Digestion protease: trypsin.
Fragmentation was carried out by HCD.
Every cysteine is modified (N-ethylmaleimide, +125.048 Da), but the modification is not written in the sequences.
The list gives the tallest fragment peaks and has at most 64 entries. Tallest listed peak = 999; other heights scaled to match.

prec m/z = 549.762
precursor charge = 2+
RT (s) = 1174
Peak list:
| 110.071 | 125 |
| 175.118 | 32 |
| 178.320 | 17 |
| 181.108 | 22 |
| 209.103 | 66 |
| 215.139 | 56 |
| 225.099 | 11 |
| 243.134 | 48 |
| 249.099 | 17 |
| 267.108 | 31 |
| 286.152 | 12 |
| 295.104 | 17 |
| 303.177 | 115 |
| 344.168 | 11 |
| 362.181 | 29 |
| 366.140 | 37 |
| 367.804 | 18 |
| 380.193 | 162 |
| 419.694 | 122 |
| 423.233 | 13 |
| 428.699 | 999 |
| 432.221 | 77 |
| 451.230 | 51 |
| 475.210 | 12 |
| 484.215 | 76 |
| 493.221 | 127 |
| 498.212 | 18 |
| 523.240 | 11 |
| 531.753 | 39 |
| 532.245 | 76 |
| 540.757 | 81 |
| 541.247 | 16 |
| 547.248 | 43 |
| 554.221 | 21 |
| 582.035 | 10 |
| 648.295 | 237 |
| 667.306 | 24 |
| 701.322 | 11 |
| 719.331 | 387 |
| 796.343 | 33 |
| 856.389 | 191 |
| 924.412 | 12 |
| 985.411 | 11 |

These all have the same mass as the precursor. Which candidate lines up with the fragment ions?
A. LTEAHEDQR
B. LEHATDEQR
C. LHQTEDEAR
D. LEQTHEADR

B fits best.

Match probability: 99%
Fragment matches:
m/z 110.071: immonium H
m/z 175.118: y1
m/z 181.108: HA-CO internal
m/z 209.103: HA internal
m/z 215.139: a2
m/z 243.134: b2
m/z 249.099: EH-H2O internal
m/z 267.108: EH internal
m/z 286.152: y2-NH3
m/z 303.177: y2
m/z 362.181: b3-H2O
m/z 380.193: b3
m/z 419.694: y7-H2O^2
m/z 423.233: a4
m/z 428.699: y7^2
m/z 432.221: y3
m/z 451.230: b4
m/z 484.215: y8-H2O^2
m/z 493.221: y8^2
m/z 540.757: parent-H2O^2
m/z 541.247: parent-NH3^2
m/z 547.248: y4
m/z 648.295: y5
m/z 667.306: b6
m/z 701.322: y6-H2O
m/z 719.331: y6
m/z 796.343: b7
m/z 856.389: y7
m/z 924.412: b8